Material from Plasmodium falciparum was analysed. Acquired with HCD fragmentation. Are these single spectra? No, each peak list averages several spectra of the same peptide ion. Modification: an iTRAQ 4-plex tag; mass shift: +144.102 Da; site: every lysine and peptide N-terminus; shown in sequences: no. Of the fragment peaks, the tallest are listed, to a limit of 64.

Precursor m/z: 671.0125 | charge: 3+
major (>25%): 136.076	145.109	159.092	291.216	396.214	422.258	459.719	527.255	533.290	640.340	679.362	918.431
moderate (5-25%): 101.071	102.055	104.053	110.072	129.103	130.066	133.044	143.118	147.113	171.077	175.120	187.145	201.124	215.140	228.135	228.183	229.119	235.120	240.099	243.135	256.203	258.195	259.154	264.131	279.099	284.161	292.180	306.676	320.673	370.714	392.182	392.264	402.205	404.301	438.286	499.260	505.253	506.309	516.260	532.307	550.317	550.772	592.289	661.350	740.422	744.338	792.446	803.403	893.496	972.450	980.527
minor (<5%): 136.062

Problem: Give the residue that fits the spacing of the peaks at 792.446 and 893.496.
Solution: Here the gap is 101.050, a match for threonine (T) with its residue mass of 101.048.

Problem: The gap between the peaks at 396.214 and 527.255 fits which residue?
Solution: The separation is 131.041, consistent with methionine (M) at residue mass 131.040.

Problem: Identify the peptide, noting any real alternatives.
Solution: NHMLYDLSTLEQMK
Estimated confidence: 0.99

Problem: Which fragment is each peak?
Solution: 101.071 Imm-Q; 102.055 Imm-E; 104.053 Imm-M; 110.072 Imm-H; 136.076 Imm-Y; 145.109 tag ion; 187.145 internal TL-CO; 201.124 internal LS; 215.140 internal TL; 229.119 internal DL; 243.135 internal LE; 259.154 b1; 264.131 b3 2+; 279.099 internal YD; 291.216 y1; 320.673 b4 2+; 392.182 internal LYD; 396.214 b2; 402.205 b5 2+; 422.258 y2; 459.719 b6 2+; 499.260 a3; 516.260 b7 2+; 527.255 b3; 532.307 y3-H2O; 533.290 y3-NH3; 550.317 y3; 550.772 b8-H2O 2+; 640.340 b4; 661.350 y4-H2O; 679.362 y4; 792.446 y5; 803.403 b5; 893.496 y6; 918.431 b6; 980.527 y7

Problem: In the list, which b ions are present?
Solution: b1, b2, b3, b4, b5, b6 and b7.

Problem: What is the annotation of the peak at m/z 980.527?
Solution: For m/z 980.527, the assignment is y7: the last 7 residues (STLEQMK), charge 1+.

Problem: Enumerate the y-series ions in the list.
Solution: y1, y2, y3, y4, y5, y6 and y7.